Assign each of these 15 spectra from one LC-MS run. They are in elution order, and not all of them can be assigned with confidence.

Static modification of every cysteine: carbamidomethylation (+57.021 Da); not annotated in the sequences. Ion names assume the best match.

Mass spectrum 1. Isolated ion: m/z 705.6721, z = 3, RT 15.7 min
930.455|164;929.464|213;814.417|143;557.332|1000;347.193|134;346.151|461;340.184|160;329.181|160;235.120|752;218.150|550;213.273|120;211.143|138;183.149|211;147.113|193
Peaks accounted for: 147.113 (y1+); 218.150 (y2+); 347.193 (y3+); 557.332 (y5+); 814.417 (y8+); 929.464 (y9+); 235.120 (b2+); 329.181 (y3-H2O+); 346.151 (b3-H2O+); 183.149 (int. PL-CO); 211.143 (int. PL); 340.184 (int. PLE)
Peptide candidates:
1. HPEHEALEDKDAADPLEAK, probability 0.90

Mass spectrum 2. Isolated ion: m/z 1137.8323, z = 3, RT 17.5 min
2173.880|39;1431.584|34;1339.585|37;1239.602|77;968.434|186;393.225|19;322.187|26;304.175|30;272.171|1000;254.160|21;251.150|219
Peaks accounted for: 272.171 (y2+); 1239.602 (y12+); 251.150 (b2+); 322.187 (b3+); 393.225 (b4+); 1431.584 (b14+); 254.160 (y2-H2O+); 304.175 (b3-H2O+)
Peptide candidates:
1. HIAASDSETDTSTDAPSDGQADPSEGAPTGRDPR, probability 0.60

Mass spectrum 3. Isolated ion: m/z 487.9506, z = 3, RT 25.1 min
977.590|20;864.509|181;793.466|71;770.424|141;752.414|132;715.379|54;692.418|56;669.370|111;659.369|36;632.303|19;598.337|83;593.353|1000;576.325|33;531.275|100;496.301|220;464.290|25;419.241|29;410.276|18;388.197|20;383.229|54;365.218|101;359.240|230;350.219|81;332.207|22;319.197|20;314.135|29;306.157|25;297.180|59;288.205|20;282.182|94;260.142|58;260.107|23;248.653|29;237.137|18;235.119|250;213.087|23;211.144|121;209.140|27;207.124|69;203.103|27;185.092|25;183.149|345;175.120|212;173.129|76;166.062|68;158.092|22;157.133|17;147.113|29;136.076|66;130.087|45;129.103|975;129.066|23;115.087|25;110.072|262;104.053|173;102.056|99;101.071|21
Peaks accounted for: 175.120 (y1+); 288.205 (y2+); 359.240 (y3+); 496.301 (y4+); 248.653 (y4++); 593.353 (y5+); 297.180 (y5++); 692.418 (y6+); 793.466 (y7+); 864.509 (y8+); 977.590 (y9+); 129.066 (b2+); 260.107 (b3+); 388.197 (b4+); 598.337 (b6+); 669.370 (b7+); 770.424 (b8+); 158.092 (y1-NH3+); 576.325 (y5-NH3+); 752.414 (b8-H2O+); 101.071 (a2+); 183.149 (int. PI-CO); 207.124 (int. PH-CO); 211.144 (int. PI); 235.119 (int. PH); 260.142 (int. MK); 282.182 (int. PIA); 306.157 (int. PHA); 383.229 (int. PIAT); 410.276 (int. KPIA); 419.241 (int. PHAL); 104.053 (Imm-M); 110.072 (Imm-H)
Peptide candidates:
1. AGMKPIATVPHALR, probability 0.99

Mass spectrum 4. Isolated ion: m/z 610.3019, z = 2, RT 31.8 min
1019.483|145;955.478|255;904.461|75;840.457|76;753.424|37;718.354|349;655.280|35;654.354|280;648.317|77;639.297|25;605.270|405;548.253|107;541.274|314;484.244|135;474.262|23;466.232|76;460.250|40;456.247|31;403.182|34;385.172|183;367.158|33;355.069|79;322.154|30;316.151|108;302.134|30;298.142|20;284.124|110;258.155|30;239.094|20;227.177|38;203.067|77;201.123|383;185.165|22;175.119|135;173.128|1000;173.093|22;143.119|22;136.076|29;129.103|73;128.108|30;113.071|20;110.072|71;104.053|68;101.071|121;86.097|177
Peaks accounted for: 175.119 (y1+); 322.154 (y2+); 548.253 (y4+); 605.270 (y5+); 718.354 (y6+); 904.461 (y8+); 1019.483 (y9+); 201.123 (b2+); 316.151 (b3+); 403.182 (b4+); 258.155 (y2-CH4SO+); 541.274 (y5-CH4SO+); 654.354 (y6-CH4SO+); 753.424 (y7-CH4SO+); 840.457 (y8-CH4SO+); 955.478 (y9-CH4SO+); 298.142 (b3-H2O+); 385.172 (b4-H2O+); 484.244 (b5-H2O+); 173.128 (a2+); 203.067 (int. DS); 284.124 (int. GPE); 302.134 (int. VDS); 86.097 (Imm-L/I); 104.053 (Imm-M)
Peptide candidates:
1. TVDSVLGPEM(+15.99)R, probability 0.99

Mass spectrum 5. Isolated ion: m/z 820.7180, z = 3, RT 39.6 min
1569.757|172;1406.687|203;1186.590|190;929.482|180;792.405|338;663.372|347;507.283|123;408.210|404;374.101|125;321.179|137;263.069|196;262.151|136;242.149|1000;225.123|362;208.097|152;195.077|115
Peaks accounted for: 321.179 (y3+); 408.210 (y4+); 507.283 (y5+); 663.372 (y7+); 792.405 (y8+); 929.482 (y9+); 1186.590 (y12+); 1406.687 (y14+); 1569.757 (y15+); 242.149 (b2+); 225.123 (b2-NH3+); 263.069 (int. M(+15.99)D)
Peptide candidates:
1. LQM(+15.99)DSTAQYGYGSLHEGVVSSSK, probability 0.90

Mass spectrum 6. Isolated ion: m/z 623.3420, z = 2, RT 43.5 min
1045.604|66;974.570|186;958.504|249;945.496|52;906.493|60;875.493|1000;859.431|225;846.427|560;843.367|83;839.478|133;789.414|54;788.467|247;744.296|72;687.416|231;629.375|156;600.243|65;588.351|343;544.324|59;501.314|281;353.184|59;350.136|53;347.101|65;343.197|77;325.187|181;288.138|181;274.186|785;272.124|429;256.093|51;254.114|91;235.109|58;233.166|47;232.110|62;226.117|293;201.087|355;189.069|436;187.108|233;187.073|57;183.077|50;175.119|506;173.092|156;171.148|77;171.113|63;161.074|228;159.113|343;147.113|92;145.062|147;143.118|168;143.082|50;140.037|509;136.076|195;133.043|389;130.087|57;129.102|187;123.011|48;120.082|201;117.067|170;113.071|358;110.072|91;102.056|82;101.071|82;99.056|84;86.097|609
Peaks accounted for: 175.119 (y1+); 501.314 (y5+); 588.351 (y6+); 687.416 (y7+); 788.467 (y8+); 875.493 (y9+); 974.570 (y10+); 1045.604 (y11+); 201.087 (b2+); 272.124 (b3+); 183.077 (b2-H2O+); 254.114 (b3-H2O+); 353.184 (b4-H2O+); 102.056 (a1+); 173.092 (a2+); 343.197 (int. SALA); 86.097 (Imm-L/I)
Peptide candidates:
1. EAAVSTVSALAAR, probability 0.99
Likely interfering peptide: GMVVDEAHFIK [z=2] - 147.113 (y1+); 189.069 (b2+); 288.138 (b3+); 544.324 (y4+); 859.431 (y7+); 958.504 (y8+)

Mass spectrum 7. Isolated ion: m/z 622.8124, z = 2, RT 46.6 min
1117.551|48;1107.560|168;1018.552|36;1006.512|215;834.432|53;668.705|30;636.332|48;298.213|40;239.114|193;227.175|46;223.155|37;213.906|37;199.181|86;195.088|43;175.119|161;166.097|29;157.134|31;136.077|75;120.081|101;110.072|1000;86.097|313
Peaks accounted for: 175.119 (y1+); 636.332 (y5+); 1006.512 (y9+); 1107.560 (y10+); 239.114 (b2+); 86.097 (Imm-L/I); 110.072 (Imm-H); 120.081 (Imm-F)
Peptide candidates:
1. HTGEAIGAFWR, probability 0.90

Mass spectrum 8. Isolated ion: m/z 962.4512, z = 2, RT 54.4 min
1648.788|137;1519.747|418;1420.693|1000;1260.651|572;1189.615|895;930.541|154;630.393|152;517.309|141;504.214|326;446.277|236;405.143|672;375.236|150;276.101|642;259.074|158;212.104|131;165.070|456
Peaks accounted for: 375.236 (y3+); 446.277 (y4+); 517.309 (y5+); 630.393 (y6+); 930.541 (y9+); 1189.615 (y12+); 1260.651 (y13+); 1420.693 (y14+); 1519.747 (y15+); 1648.788 (y16+); 276.101 (b2+); 405.143 (b3+); 504.214 (b4+); 212.104 (b2-CH4SO+); 259.074 (b2-NH3+)
Peptide candidates:
1. M(+15.99)QEVCAGSDSNVLAASLR, probability 0.99

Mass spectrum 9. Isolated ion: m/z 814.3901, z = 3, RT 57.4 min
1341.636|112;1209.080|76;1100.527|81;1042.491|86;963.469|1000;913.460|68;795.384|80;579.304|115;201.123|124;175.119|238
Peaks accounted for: 175.119 (y1+); 579.304 (y4+); 795.384 (y6+); 963.469 (y8+); 1100.527 (y9+); 201.123 (b2+); 913.460 (b9+); 1042.491 (b10+); 1341.636 (b13+)
Peptide candidates:
1. ISVGGHQYAEVAEHPATDFAWR, probability 0.90

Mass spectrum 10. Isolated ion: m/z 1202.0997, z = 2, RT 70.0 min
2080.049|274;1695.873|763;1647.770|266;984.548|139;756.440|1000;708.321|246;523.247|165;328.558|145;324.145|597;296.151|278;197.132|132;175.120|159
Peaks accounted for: 175.120 (y1+); 756.440 (y8+); 984.548 (y10+); 1695.873 (y16+); 2080.049 (y21+); 324.145 (b2+); 523.247 (b5+); 708.321 (b7+); 1647.770 (b15+); 296.151 (a2+)
Peptide candidates:
1. HWAGANAPSNWQVEVPGGTLGVR, probability 0.90

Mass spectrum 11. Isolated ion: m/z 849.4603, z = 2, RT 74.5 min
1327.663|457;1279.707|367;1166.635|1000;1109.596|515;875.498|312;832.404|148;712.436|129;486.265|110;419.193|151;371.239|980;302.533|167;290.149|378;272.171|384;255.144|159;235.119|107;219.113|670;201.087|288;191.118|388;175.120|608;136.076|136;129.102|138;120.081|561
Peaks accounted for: 175.120 (y1+); 272.171 (y2+); 371.239 (y3+); 486.265 (y4+); 712.436 (y6+); 875.498 (y7+); 1109.596 (y9+); 1166.635 (y10+); 1279.707 (y11+); 219.113 (b2+); 290.149 (b3+); 419.193 (b4+); 1327.663 (b12+); 255.144 (y2-NH3+); 191.118 (a2+); 201.087 (int. AE); 235.119 (int. PH); 120.081 (Imm-F); 136.076 (Imm-Y)
Peptide candidates:
1. AFAELGPHYLLDVPR, probability 0.90

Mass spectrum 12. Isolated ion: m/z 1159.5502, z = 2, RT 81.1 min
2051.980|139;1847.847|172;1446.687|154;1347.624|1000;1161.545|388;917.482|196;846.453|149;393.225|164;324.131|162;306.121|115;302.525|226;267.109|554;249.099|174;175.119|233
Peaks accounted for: 175.119 (y1+); 393.225 (y3+); 846.453 (y8+); 917.482 (y9+); 1161.545 (y11+); 1347.624 (y12+); 1446.687 (y13+); 2051.980 (y20+); 267.109 (b2+); 324.131 (b3+); 249.099 (b2-H2O+); 306.121 (b3-H2O+)
Peptide candidates:
1. EHGFGSGSLVWEDAGPEAVAFR, probability 0.90

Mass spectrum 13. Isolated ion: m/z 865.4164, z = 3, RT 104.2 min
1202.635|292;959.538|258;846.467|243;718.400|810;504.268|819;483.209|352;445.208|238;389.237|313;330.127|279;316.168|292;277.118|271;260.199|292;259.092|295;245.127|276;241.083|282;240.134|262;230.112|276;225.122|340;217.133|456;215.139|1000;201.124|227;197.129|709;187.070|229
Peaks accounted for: 260.199 (y2+); 389.237 (y3+); 504.268 (y4+); 718.400 (y6+); 846.467 (y7+); 959.538 (y8+); 1202.635 (y10+); 225.122 (b2-H2O+); 483.209 (b4-H2O+); 215.139 (a2+); 217.133 (int. FP-CO); 230.112 (int. TQ); 241.083 (int. EE-H2O); 245.127 (int. FP); 259.092 (int. EE); 316.168 (int. AFP); 445.208 (int. EAFP)
Peptide candidates:
1. ELEEAFPFAETQDQLQTIDEIK, probability 0.90

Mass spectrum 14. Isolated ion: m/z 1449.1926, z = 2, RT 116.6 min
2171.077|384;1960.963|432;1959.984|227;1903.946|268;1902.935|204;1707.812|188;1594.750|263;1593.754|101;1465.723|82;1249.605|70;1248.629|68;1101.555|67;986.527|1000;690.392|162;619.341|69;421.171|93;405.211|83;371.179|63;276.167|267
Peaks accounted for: 276.167 (y2+); 405.211 (y3+); 619.341 (y5+); 690.392 (y6+); 986.527 (y9+); 1101.555 (y10+); 1248.629 (y11+); 1593.754 (y14+); 1902.935 (y17+); 1959.984 (y18+); 421.171 (b4+); 1903.946 (y17+ isotope)
Peptide candidates:
1. GFDTFCPLGPVIETDFDPAQATIETR, probability 0.90

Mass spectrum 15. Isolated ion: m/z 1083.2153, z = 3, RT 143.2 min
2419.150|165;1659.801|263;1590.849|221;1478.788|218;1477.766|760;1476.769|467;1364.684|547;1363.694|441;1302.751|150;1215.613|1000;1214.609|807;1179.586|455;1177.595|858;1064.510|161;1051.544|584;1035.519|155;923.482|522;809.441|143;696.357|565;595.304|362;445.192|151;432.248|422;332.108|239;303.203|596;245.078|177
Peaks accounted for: 303.203 (y3+); 432.248 (y4+); 595.304 (y5+); 696.357 (y6+); 809.441 (y7+); 923.482 (y8+); 1051.544 (y9+); 1214.609 (y10+); 1064.510 (b10+); 1177.595 (b11+); 1363.694 (b12+); 1476.769 (b13+); 245.078 (int. DE); 332.108 (int. SDE); 445.192 (int. ISDE); 1215.613 (y10+ isotope); 1477.766 (b13+ isotope)
Peptide candidates:
1. AIGEWALEHGIWIISDEIYQNLTYEGVK, probability 0.90

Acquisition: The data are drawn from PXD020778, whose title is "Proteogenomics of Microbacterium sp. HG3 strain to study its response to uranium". Taxon: Microbacterium sp. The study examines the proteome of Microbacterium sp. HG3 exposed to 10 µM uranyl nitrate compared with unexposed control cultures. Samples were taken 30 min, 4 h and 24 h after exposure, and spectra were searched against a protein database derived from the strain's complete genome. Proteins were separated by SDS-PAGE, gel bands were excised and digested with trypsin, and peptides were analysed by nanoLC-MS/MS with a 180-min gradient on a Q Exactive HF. Experimental condition: strain: HG3. Digested with trypsin. Instrument | Q Exactive HF.